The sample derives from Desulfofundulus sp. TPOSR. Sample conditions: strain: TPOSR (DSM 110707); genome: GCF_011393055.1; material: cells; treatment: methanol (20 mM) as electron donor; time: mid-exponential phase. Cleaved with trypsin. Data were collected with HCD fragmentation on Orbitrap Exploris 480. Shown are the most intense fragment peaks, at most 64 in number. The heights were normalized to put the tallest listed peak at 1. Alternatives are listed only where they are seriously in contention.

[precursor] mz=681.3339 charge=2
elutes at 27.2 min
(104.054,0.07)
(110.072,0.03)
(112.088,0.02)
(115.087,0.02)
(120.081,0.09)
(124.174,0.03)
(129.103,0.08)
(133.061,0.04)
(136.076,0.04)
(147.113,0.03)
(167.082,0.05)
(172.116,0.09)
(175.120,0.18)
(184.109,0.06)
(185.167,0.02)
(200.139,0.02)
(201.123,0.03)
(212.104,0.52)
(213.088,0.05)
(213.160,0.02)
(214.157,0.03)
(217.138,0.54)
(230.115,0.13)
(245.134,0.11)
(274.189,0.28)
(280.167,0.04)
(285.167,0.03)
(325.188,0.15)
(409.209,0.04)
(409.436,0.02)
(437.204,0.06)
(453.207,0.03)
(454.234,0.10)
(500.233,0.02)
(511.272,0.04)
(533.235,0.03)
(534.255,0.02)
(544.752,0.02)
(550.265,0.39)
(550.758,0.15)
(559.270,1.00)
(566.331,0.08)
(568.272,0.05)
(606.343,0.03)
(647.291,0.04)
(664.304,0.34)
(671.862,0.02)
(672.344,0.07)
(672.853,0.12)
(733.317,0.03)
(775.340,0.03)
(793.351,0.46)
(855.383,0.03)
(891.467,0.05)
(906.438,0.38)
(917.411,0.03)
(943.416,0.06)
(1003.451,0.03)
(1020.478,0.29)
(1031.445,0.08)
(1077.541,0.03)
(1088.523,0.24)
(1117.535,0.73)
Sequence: MIPNIENPYDR (near certain, 99%)
Modified residues: none; Precursor error: +6.4 ppm; Bonds covered: 8 of 10; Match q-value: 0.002; Cleavage: one end was not made by the enzyme; Order not fixed by the main ion series: M1-I2, Y9-D10
What each peak is:
104.054	immonium M
112.088	immonium R-17
136.076	immonium Y
175.120	y1
184.109	internal PN-28
212.104	internal PN
217.138	a2
245.134	b2
325.188	internal IPN
453.207	y3
454.234	internal PNIE
533.235	y4-17
550.265	y4
550.758	y9-17^2
559.270	y9^2
568.272	internal PNIEN
647.291	y5-17
664.304	y5
775.340	y6-18
793.351	y6
906.438	y7
1003.451	y8-17
1020.478	y8
1117.535	y9